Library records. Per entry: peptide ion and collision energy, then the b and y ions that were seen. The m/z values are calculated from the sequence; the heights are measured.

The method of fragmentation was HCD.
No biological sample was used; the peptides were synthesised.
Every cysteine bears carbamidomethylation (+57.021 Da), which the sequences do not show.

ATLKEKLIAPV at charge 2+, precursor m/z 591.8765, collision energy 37
173.092	5	b2
215.139	100	y2
286.176	9	y3
414.271	5	b4
543.314	8	b5
640.439	1	y6
671.409	5	b6
784.493	8	b7
897.577	6	y8
968.614	6	b9

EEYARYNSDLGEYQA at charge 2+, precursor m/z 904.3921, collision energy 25
218.114	61	y2
259.092	15	b2
381.177	55	y3
422.156	7	b3
510.219	4	y4
564.733	6	b9^2
567.241	14	y5
621.275	8	b10^2
649.294	16	b5
649.786	14	b11^2
680.325	9	y6
714.307	52	b12^2
775.350	3	y13^2
795.352	6	y7
795.839	17	b13^2
812.357	13	b6
859.868	15	b14^2
882.384	4	y8
926.400	23	b7
1013.432	14	b8
1128.459	50	b9
1159.490	3	y10
1241.543	64	b10
1298.565	28	b11
1315.591	4	y11
1386.628	3	y12
1427.607	100	b12
1549.692	3	y13
1590.671	45	b13

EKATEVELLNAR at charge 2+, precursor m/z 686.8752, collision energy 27
175.119	5	y1
246.156	6	y2
258.145	18	b2
329.182	43	b3
360.199	20	y3
430.230	9	b4
473.283	21	y4
559.272	11	b5
586.367	28	y5
622.354	28	y11^2
658.341	10	b6
715.410	65	y6
787.383	5	b7
814.478	61	y7
900.467	4	b8
943.521	44	y8
1013.551	4	b9
1044.568	74	y9
1115.605	100	y10
1127.594	1	b10
1198.631	1	b11

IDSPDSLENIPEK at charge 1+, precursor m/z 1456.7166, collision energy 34
147.113	7	y1
229.118	4	b2
276.155	5	y2
316.150	9	b3
373.208	100	y3
413.203	14	b4
486.292	13	y4
528.230	10	b5
600.335	18	y5
615.262	26	b6
728.346	21	b7
729.378	13	y6
857.389	27	b8
929.494	8	y8
971.432	42	b9
1084.516	23	b10
1228.606	9	y11

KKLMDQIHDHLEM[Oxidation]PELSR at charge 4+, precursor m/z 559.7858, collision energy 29
129.102	36	b2^2
175.119	12	y1
257.197	3	b2
262.151	5	y2
301.169	51	y5^2
374.687	8	y6^2
375.235	28	y3
439.208	2	y7^2
496.926	30	b12^3
504.278	16	y4
540.931	4	y13^3
545.938	45	b13^3
555.292	17	b9^2
564.279	4	y9^2
601.330	100	y5
616.349	6	b5
621.793	3	y10^2
623.822	21	b10^2
660.649	7	y16^3
680.364	7	b11^2
690.322	14	y11^2
703.347	8	y17^3
744.885	23	b12^2
748.366	7	y6
810.894	4	y13^2
818.403	20	b13^2

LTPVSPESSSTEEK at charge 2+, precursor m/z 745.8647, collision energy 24
147.113	1	y1
215.139	4	b2
276.155	1	y2
312.192	1	b3
405.198	1	y3
411.260	1	b4
497.222	1	y9^2
498.292	2	b5
506.246	1	y4
540.738	3	y10^2
590.272	1	y11^2
593.278	1	y5
595.345	1	b6
638.799	100	y12^2
680.310	1	y6
689.323	3	y13^2
767.342	1	y7
811.420	1	b8
896.384	1	y8
993.437	11	y9
1080.469	11	y10
1179.538	1	y11
1215.574	1	b12
1276.590	6	y12
1344.617	1	b13
1377.638	1	y13